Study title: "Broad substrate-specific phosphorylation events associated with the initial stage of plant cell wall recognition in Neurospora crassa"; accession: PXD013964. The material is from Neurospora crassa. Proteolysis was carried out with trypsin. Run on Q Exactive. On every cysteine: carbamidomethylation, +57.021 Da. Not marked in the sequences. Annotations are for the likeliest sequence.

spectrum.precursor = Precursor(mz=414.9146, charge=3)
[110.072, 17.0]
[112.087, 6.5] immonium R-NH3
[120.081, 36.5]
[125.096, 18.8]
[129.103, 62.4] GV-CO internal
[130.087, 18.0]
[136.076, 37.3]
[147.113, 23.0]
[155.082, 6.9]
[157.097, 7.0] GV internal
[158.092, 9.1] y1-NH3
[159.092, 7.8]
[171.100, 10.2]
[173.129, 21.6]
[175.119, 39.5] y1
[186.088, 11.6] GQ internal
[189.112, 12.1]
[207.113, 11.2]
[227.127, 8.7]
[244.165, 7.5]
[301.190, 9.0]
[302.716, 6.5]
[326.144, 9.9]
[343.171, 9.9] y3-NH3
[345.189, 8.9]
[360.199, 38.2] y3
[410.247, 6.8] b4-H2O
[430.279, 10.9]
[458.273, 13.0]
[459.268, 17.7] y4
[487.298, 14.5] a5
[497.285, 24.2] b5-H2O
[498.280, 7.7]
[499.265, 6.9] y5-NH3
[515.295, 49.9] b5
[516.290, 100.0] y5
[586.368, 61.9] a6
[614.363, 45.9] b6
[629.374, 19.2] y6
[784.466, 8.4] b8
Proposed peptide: RLASSVLGVGQR (prob. 99%)
Modified residues: none | Mass error: +1.2 ppm | Protein match: Ribosomal protein L19 (NCU05804, Q7S5N9) | Taxon: Neurospora crassa | Neutral mass: 1241.722 Da | Residues whose order the peaks leave open: R1-S5, G10-Q11